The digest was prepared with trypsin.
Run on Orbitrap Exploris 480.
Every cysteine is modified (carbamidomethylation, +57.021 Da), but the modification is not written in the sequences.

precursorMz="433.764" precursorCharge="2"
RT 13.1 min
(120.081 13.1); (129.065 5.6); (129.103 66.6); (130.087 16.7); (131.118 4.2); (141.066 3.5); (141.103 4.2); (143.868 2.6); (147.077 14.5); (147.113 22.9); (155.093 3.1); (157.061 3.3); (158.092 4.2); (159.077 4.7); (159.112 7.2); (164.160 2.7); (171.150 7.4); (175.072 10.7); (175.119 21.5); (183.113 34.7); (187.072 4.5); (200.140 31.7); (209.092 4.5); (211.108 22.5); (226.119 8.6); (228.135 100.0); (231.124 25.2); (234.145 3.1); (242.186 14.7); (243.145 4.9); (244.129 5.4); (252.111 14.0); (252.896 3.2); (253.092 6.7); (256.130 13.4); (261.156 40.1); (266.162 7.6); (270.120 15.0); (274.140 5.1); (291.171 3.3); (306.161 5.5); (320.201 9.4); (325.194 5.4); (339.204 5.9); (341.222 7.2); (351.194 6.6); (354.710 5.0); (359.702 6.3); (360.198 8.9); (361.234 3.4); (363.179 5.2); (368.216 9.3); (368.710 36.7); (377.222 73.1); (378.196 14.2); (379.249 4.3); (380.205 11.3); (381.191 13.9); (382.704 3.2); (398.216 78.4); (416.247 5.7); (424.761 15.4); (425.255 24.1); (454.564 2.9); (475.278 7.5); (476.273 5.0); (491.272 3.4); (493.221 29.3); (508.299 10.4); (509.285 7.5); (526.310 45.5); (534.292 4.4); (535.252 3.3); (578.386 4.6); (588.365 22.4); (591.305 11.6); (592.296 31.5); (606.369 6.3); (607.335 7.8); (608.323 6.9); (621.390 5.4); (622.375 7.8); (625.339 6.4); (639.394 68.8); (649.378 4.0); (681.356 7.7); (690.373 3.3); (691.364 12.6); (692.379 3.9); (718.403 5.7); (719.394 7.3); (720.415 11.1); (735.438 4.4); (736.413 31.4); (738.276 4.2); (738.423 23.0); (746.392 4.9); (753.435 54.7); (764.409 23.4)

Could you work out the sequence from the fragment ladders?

The neutral mass is 865.513 Da for the 2+ precursor at m/z 433.764.

y series, C-terminal end first, starting from the mass of water plus a proton (19.018):
y1 147.113: +128.095 = K
y2 261.156: +114.043 = N
y3 398.216: +137.060 = H
y4 526.310: +128.094 = K
y5 639.394: +113.084 = L/I
y6 753.435: +114.041 = N
Intact peptide (MH+) less the final y ion: 113.09 = L/I

The b series goes from the N-terminus, and its starting value is a proton (1.007):
b2 228.135: +227.128 = a gap that fits A + R, or L/I + N, or Q + V (order open)
b3 341.222: +113.087 = L/I
b5 606.369: +265.147 = a gap that fits H + K (order open)
b6 720.415: +114.046 = N
From the final b ion to the whole peptide (MH+ minus water): 128.10 = K

We match the spectrum to LNLKHNK, calculated mass 865.513 Da. Telling L from I takes more than these masses.

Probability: 99%
Peak identities: {"228.14": "b2", "398.22": "y3", "377.22": "y6++", "639.39": "y5", "129.10": "y1-H2O", "753.44": "y6", "526.31": "y4", "261.16": "y2", "368.71": "y6-NH3++", "200.14": "a2", "736.41": "y6-NH3", "425.26": "prec-NH3++", "147.11": "y1", "211.11": "b2-NH3", "588.37": "b5-H2O", "130.09": "y1-NH3", "424.76": "prec-H2O++", "242.19": "internal LK", "252.11": "internal HN", "381.19": "y3-NH3", "380.21": "y3-H2O", "720.42": "b6", "508.30": "y4-H2O", "320.20": "y5++", "266.16": "internal KH", "509.29": "y4-NH3", "341.22": "b3", "606.37": "b5", "244.13": "y2-NH3", "243.15": "y2-H2O"}